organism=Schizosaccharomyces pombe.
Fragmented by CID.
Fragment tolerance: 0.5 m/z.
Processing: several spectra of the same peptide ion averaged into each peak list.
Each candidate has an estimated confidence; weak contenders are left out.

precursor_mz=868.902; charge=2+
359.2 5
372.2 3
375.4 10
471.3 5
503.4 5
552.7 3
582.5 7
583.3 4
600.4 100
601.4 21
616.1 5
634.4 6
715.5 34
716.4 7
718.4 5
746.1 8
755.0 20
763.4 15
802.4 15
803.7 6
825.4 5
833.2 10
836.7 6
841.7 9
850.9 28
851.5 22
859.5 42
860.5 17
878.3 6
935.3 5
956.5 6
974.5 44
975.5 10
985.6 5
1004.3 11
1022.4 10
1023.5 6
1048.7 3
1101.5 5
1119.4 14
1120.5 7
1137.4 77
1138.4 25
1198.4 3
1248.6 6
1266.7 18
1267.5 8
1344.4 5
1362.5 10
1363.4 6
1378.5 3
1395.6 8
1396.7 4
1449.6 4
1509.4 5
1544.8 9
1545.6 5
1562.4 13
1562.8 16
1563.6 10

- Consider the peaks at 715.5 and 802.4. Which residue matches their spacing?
  The spacing of 86.9 matches serine (S), whose residue mass is 87.0.

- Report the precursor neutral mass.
  It is 1735.789 Da, since (m/z − 1.00728) × 2 gives that value.

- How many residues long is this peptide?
  15 residues.

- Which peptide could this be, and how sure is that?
  1. VELEEYDGSDPQSLR: very strong

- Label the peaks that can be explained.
  375.4 [y3], 471.3 [b4], 503.4 [y4], 600.4 [y5 or b5], 715.5 [y6], 716.4 [y6 13C], 755.0 [y13^2+], 763.4 [b6], 802.4 [y7], 859.5 [y8], 860.5 [y8 13C], 878.3 [b7], 935.3 [b8], 956.5 [y9-H2O], 974.5 [y9], 975.5 [y9 13C], 1004.3 [b9-H2O], 1022.4 [b9], 1023.5 [b9 13C], 1119.4 [b10-H2O], 1137.4 [y10 or b10], 1248.6 [y11-H2O], 1266.7 [y11], 1267.5 [y11 13C], 1362.5 [b12], 1363.4 [b12 13C], 1378.5 [y12-NH3], 1395.6 [y12], 1396.7 [y12 13C], 1449.6 [b13], 1544.8 [b14-H2O], 1562.8 [b14]

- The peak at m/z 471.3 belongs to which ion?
  m/z 471.3 is due to b4, that is, the first 4 residues (VELE), charge 1+.